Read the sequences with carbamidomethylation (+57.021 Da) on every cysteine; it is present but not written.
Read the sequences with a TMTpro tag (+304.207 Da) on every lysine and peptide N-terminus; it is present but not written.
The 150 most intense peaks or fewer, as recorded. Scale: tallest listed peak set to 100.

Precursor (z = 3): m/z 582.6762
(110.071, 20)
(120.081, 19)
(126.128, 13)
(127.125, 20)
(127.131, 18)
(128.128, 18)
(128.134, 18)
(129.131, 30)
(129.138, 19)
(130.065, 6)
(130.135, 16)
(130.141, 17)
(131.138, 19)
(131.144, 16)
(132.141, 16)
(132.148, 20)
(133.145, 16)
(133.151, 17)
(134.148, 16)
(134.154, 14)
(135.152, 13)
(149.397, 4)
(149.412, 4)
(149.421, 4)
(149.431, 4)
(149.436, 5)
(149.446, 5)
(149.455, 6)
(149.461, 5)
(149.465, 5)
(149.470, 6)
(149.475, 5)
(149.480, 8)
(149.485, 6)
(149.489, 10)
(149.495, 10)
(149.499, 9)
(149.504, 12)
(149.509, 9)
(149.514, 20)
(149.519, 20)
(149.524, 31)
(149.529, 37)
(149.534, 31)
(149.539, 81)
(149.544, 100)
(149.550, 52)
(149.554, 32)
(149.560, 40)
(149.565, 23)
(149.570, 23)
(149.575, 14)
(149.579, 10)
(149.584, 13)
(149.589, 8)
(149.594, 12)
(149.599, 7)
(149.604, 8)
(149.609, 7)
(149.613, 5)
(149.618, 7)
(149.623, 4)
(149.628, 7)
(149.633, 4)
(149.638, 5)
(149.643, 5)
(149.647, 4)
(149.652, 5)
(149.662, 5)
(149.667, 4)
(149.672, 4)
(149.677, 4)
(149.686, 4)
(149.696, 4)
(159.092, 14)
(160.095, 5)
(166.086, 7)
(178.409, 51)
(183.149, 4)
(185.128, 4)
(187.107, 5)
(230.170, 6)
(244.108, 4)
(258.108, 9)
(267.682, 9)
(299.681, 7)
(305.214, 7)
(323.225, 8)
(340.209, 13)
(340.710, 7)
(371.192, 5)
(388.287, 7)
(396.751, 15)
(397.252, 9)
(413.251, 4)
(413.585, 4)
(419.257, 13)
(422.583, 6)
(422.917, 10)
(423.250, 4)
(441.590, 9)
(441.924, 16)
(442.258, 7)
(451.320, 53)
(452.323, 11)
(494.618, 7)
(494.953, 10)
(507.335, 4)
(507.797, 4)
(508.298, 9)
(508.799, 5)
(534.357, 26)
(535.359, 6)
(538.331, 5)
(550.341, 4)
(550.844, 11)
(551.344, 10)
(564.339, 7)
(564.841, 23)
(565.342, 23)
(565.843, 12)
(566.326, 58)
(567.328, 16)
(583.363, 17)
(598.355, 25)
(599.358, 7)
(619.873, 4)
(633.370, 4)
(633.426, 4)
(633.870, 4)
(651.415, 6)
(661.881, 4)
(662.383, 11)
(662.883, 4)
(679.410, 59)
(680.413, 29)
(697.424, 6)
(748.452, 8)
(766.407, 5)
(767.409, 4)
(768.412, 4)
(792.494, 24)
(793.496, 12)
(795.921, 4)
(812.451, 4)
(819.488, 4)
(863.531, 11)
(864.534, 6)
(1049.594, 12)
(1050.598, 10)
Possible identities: {"NFILAADVM(+15.99)K": 0.99}
PTMs: oxidation on M9 | Molecular formula: C67[13C]14H134N14[15N]4O21S | Error: +1.4 ppm | Share of listed intensity explained: 40% | Bonds covered: 9 of 9 | Protein match: Cleavage and polyadenylation specificity factor subunit 1 (CPSF1, Q10570) | Residues: 1220-1229 | Observed mass: 1745.007 Da | Order not fixed by the main ion series: none
Assignments: 451.32 y1; 598.36 y2; 299.68 y2²⁺; 697.42 y3; 812.45 y4; 419.26 b1; 566.33 b2; 679.41 b3; 792.49 b4; 863.53 b5; 1049.59 b7; 534.36 y2-CH4SO; 267.68 y2-CH4SO²⁺; 633.43 y3-CH4SO; 748.45 y4-CH4SO; 819.49 y5-CH4SO; 662.38 b3-NH3; 538.33 a2; 651.42 a3; 258.11 int. AAD; 371.19 int. LAAD; 120.08 immonium F; 305.21 intact tag; 126.13 reporter; 127.13 reporter; 127.13 reporter; 128.13 reporter; 128.13 reporter; 129.13 reporter; 129.14 reporter; 130.14 reporter; 130.14 reporter; 131.14 reporter; 131.14 reporter; 132.14 reporter; 132.15 reporter; 133.15 reporter; 133.15 reporter; 134.15 reporter; 134.15 reporter; 135.15 reporter; 452.32 y1 13C; 535.36 y2-CH4SO 13C; 567.33 b2 13C; 599.36 y2 13C; 680.41 b3 13C; 793.50 b4 13C; 864.53 b5 13C; 1050.60 b7 13C

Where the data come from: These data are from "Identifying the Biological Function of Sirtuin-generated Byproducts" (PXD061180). The sample comes from Homo sapiens. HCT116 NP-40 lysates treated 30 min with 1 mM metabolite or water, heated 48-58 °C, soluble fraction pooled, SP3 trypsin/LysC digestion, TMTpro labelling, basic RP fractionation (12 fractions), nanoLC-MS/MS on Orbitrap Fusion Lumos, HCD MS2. Experimental condition: strain: HCT116; material: cell lysate; extract: soluble fraction after 48-58 °C heat gradient; multiplexed treatments: water control, O-acetyl-ADP-ribose, ADP-ribose, nicotinamide, NAD, AMP (1 mM each). Peptides were generated by digestion with trypsin. Spectra were recorded on Orbitrap Fusion Lumos using HCD fragmentation.